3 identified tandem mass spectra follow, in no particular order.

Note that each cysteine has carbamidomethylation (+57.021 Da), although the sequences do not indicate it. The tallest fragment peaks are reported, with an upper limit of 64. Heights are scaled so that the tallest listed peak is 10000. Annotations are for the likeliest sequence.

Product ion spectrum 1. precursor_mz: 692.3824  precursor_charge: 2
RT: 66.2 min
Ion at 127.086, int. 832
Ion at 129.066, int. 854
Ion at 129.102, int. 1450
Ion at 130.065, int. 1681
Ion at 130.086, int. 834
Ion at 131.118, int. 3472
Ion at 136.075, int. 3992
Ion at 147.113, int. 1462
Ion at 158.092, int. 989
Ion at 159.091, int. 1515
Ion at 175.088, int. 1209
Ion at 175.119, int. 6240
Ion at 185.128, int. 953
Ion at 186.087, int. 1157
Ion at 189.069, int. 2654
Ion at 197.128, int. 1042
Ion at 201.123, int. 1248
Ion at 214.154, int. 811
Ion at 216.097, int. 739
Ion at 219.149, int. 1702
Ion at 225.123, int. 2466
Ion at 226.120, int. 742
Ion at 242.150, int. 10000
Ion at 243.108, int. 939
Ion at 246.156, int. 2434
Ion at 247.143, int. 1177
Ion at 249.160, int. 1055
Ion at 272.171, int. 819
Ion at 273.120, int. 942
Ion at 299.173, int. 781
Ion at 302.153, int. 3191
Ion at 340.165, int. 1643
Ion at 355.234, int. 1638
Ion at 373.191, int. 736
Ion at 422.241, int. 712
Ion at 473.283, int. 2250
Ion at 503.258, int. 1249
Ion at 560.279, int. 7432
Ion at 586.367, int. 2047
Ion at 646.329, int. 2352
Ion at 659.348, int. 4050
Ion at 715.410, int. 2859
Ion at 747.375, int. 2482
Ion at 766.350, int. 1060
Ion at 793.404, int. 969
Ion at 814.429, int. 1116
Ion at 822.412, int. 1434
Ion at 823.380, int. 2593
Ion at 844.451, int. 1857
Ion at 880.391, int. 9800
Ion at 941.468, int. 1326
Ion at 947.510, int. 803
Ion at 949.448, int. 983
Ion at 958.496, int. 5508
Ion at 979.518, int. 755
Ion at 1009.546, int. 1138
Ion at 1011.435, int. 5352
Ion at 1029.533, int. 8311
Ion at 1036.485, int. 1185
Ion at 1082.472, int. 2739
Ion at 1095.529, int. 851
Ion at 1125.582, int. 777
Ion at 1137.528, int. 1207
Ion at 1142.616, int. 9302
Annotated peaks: y1-NH3 (158.092), y1 (175.119), a2 (214.154), b2-NH3 (225.123), b2 (242.150), int LAN (299.173), b3 (355.234), y4 (473.283), y5 (586.367), y6 (715.410), y7 (844.451), y8-NH3 (941.468), y8 (958.496), y9 (1029.533), y10-NH3 (1125.582), y10 (1142.616)
Peptide matches: {"LQLANEEIAQVR": "99%"}
Modifications: none
Protein's organism: Homo sapiens

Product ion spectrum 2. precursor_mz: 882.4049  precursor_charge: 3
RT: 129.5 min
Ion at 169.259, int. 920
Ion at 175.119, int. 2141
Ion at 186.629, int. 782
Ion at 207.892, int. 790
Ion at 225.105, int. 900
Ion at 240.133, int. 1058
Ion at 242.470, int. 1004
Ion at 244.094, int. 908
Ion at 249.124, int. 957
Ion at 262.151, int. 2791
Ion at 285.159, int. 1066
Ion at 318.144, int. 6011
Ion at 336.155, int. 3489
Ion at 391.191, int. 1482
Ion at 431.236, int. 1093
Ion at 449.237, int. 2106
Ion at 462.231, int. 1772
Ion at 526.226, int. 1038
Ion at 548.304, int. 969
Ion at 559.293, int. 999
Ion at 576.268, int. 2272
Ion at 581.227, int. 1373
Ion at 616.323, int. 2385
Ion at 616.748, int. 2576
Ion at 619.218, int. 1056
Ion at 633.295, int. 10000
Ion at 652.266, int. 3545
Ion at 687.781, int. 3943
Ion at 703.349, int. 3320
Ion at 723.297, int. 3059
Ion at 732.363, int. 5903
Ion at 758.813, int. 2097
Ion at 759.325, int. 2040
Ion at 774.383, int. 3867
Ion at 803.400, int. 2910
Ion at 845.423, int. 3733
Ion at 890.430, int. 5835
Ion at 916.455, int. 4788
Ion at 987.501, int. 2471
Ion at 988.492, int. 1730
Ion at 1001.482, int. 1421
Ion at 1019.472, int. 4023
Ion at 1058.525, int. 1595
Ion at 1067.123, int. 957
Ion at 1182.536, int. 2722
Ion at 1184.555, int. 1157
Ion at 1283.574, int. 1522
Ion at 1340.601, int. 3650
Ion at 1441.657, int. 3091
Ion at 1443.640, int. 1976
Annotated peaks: y1 (175.119), y3 (431.236), y5 (559.293), y6 (616.323), y7 (703.349), y8 (774.383), y9 (845.423), y10 (916.455), y11 (987.501), y12 (1058.525)
Peptide matches: {"GPADMASQCWGAAAAAAAAAAASGGAQQR": "90%"}
Modifications: only the fixed ones
Protein's organism: Homo sapiens

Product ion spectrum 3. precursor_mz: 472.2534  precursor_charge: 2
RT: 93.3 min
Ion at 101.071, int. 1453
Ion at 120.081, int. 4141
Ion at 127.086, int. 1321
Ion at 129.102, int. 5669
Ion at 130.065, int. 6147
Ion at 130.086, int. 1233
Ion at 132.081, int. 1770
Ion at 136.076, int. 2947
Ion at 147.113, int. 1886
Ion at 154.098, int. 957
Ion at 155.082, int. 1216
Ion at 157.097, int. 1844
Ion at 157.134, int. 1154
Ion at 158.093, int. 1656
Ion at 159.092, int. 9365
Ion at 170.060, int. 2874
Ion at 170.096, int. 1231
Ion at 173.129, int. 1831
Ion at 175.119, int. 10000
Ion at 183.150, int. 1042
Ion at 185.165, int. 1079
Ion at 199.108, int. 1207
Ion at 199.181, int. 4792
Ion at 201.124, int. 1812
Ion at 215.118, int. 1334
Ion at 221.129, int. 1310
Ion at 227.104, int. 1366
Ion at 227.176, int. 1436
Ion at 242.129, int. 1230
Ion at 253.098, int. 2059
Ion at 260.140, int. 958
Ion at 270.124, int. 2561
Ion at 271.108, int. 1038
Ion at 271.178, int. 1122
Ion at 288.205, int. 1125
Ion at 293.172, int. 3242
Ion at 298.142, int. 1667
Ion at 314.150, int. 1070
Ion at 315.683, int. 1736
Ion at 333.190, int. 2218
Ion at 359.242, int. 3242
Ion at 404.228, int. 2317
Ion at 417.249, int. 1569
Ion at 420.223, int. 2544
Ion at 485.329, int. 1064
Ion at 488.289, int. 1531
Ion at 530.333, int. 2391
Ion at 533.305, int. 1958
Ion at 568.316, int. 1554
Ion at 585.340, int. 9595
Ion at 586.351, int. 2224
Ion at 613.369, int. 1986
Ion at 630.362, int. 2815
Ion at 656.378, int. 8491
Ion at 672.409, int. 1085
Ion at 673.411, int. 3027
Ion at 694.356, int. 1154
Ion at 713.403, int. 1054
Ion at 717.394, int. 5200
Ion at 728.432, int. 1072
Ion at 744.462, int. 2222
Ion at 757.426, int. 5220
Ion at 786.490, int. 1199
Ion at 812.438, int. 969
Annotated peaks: y1-NH3 (158.093), Imm-W (159.092), y1 (175.119), a2 (260.140), b2-H2O (270.124), y2-NH3 (271.178), y2 (288.205), y5^2+ (293.172), int APE (298.142), y3 (359.242), y4 (488.289), y5-NH3 (568.316), y5 (585.340), y6 (656.378), y7 (757.426)
Peptide matches: {"WTAPEALR": "95%"}
Modifications: none

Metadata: The sample was sourced from Homo sapiens. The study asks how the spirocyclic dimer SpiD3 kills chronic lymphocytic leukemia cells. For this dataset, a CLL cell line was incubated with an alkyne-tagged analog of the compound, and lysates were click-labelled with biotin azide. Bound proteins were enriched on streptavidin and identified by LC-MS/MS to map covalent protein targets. Sample details: strain: OSU-CLL; material: cells; treatment: alkyne-tagged analog 19; time: 2 h; extract: click-chemistry biotin azide streptavidin pull-down, tryptic digest. Proteolysis was carried out with trypsin. Instrument and fragmentation method: Orbitrap Fusion Lumos, HCD.